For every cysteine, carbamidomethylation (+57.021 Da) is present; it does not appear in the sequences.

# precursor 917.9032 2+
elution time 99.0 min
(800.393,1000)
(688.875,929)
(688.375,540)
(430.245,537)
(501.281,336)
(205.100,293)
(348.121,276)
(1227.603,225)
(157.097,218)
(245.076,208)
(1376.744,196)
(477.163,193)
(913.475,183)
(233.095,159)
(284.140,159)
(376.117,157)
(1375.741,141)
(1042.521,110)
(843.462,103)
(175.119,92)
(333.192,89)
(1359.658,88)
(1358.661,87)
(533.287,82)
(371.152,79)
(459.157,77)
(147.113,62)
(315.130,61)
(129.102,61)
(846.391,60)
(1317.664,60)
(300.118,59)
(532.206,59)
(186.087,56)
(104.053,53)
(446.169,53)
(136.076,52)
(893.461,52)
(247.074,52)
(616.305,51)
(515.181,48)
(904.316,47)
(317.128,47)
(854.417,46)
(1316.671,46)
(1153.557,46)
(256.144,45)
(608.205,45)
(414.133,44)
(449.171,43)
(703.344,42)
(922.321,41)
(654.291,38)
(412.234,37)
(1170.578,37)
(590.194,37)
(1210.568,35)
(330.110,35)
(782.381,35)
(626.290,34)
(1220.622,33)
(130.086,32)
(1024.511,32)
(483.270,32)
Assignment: TMDEMGQEIPSDAPWK - 0.99
Mass error: +0.3 ppm | Matched intensity: 63% | Bonds covered: 14 of 15 | Source protein: Amine oxidase [flavin-containing] B (Maob, Q8BW75) | Location: 121-136 | Organism: Mus musculus | Order not fixed by the main ion series: T1-M2
Marked peaks:
800.39 → y7+
430.25 → y3+
501.28 → y4+
205.10 → a2+
348.12 → b3+
1227.60 → y11+
245.08 → DE internal
477.16 → b4+
913.48 → y8+
233.10 → b2+
284.14 → PW internal
376.12 → MDE internal
1042.52 → y9+
333.19 → y2+
459.16 → b4-H2O+
147.11 → y1+
315.13 → GQE internal
129.10 → y1-H2O+
300.12 → PSD internal
186.09 → GQ internal
104.05 → immonium M
446.17 → EMGQ internal
247.07 → MD internal
616.31 → y5+
904.32 → b8-H2O+
317.13 → MGQ internal
1153.56 → y10-NH3+
256.14 → PW-CO internal
608.21 → b5+
449.17 → a4+
703.34 → y6+
922.32 → b8+
654.29 → PSDAPW internal
412.23 → y3-H2O+
1170.58 → y10+
590.19 → b5-H2O+
1210.57 → y11-NH3+
330.11 → b3-H2O+
782.38 → y7-H2O+
130.09 → y1-NH3+
1024.51 → y9-H2O+
483.27 → y4-H2O+

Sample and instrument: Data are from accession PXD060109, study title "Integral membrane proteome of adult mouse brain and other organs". Biological source: Mus musculus. Conditions of this sample: genotype: wild type; material: heart; extract: integral membrane fraction (carbonate-extracted); time: adult. Enzyme: trypsin.